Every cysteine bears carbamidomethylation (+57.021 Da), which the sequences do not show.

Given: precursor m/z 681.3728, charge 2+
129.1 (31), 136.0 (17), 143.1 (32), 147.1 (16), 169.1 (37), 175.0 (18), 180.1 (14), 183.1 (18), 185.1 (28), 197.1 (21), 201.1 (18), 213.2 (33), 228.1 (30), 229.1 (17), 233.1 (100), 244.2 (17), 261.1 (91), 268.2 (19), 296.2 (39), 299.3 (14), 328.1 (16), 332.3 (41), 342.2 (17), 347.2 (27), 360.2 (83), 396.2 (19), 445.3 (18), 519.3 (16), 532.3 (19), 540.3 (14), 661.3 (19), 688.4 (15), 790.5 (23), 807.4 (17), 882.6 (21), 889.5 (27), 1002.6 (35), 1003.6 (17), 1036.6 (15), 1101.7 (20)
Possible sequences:
1) M[Oxidation]LVLVEESLANK, 0.99
Modifications: oxidation on M1 | Formula: C59H104N14O20S | Theoretical neutral mass: 1360.7272 Da | Share of listed intensity explained: 54% | Measured neutral mass: 1360.731 Da
Fragment annotation:
129.1 y1-H2O+
147.1 y1+
233.1 a2+
244.2 y2-NH3+ or b2-NH3+
261.1 b2+ or y2+
332.3 y3+ or a3+
342.2 b3-H2O+
360.2 b3+
396.2 y7++
445.3 y4+ or a4+
532.3 y5+
661.3 y6+
790.5 y7+
889.5 y8+
1002.6 y9+
1003.6 y9+ iso1
1101.7 y10+ or b10+

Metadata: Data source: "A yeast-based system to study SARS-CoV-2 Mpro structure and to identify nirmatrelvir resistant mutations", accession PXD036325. The study's record names Saccharomyces cerevisiae and Caenorhabditis elegans. The study builds a yeast system in which growth reports SARS-CoV-2 main protease (Mpro) activity and uses it to find nirmatrelvir-resistant Mpro mutants. The proteomics part compares whole-cell proteomes of yeast expressing active Mpro against yeast expressing the catalytically inactive C145A mutant, with three independent cultures each. The data come from Orbitrap Fusion Lumos. Fragment m/z values are accurate only to about 0.5.